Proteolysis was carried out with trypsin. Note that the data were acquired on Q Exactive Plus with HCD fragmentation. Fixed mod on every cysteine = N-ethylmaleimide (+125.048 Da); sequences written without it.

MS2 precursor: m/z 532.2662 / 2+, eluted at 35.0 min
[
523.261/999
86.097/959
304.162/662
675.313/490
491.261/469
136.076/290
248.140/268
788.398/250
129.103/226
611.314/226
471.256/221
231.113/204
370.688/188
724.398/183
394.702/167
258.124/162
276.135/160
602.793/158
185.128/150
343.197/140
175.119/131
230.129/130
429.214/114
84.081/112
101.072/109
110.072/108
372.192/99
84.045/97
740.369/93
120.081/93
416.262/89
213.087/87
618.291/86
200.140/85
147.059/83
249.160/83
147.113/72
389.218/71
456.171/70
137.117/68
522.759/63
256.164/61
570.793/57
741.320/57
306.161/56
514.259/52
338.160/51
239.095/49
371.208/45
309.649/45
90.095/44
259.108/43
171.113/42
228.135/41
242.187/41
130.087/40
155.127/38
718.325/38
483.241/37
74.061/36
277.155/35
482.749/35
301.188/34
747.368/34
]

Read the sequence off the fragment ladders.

Taking the precursor at m/z 532.2662 with its charge of 2+, we get a neutral mass of 1062.518 Da.

y-ion ladder, read starting at the C-terminus, from H2O plus a proton (19.018):
y1 185.128: +166.110 = R(+10.01)
y2 256.164: +71.036 = A
y3 343.197: +87.033 = S
y4 471.256: +128.059 = Q
y5 618.291: +147.035 = M(+15.99)
y6 675.313: +57.022 = G
y7 788.398: +113.085 = L/I
Step from the last y ion to MH+: 275.13 = possibly F + Q, or K + M(+15.99)

b fragments, read from the N-terminus, starting with one proton (1.007):
b2 276.135: +275.128 = possibly F + Q, or K + M(+15.99)
b3 389.218: +113.083 = L/I

Result: {275.128}LGM[+15.9949]QSAR[+10.0083], incomplete where a mass is shown. I and L are not distinguished.

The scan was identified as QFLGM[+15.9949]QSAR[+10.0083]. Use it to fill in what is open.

275.128 Da is QF, whose residues add up to 275.127.
The peptide's calculated mass is 1062.516 Da.

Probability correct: 0.99
Explained peaks:
m/z 84.045: Imm-Q-NH3
m/z 86.097: Imm-L/I
m/z 101.072: a1+
m/z 120.081: Imm-F
m/z 171.113: internal LG
m/z 185.128: y1+
m/z 248.140: a2+
m/z 256.164: y2+
m/z 258.124: b2-H2O+
m/z 259.108: b2-NH3+
m/z 276.135: b2+
m/z 306.161: y6-CH4SO++
m/z 309.649: y5++
m/z 338.160: y6++
m/z 343.197: y3+
m/z 371.208: b3-H2O+
m/z 372.192: b3-NH3+
m/z 389.218: b3+
m/z 394.702: y7++
m/z 429.214: b4-NH3+
m/z 471.256: y4+
m/z 523.261: p-H2O++
m/z 611.314: y6-CH4SO+
m/z 618.291: y5+
m/z 675.313: y6+
m/z 724.398: y7-CH4SO+
m/z 788.398: y7+